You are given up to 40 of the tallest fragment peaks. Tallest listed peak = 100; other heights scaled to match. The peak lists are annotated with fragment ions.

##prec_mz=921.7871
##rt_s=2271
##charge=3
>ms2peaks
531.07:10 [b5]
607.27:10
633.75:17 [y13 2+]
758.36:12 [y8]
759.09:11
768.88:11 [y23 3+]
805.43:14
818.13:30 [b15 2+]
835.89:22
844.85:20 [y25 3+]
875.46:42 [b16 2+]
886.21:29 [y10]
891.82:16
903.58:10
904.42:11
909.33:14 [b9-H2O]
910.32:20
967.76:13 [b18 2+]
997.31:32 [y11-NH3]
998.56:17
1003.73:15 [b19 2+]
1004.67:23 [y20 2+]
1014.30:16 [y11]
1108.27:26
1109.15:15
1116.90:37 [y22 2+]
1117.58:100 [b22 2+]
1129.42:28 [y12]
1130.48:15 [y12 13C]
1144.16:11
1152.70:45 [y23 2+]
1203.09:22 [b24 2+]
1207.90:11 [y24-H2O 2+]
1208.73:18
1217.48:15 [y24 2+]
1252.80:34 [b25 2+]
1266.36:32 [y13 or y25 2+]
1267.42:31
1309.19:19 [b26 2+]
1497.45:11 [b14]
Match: AC[+57.0215]VEAPKGNPIC[+57.0215]SLHDQGAGGNGNVLK
Probability correct: 99%
Chemical formula: C114H187N37O39S2; Error: +6.0 ppm; Share of listed intensity explained: 74%; Bond coverage: 15 of 26; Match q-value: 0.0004; Residues the ladder does not order: A1-C2, P6-K7, G8-L14, G20-N22, G23-N24

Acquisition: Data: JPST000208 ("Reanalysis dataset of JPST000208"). Material from Homo sapiens was analysed. Experimental condition: material: cultured cells; health: colorectal cancer; mixed cell lines: SW480 (non-metastatic) and SW620 (metastatic). Cleaved with trypsin. MS/MS acquired on LTQ Orbitrap Velos. Fragment m/z values are accurate only to about 0.5.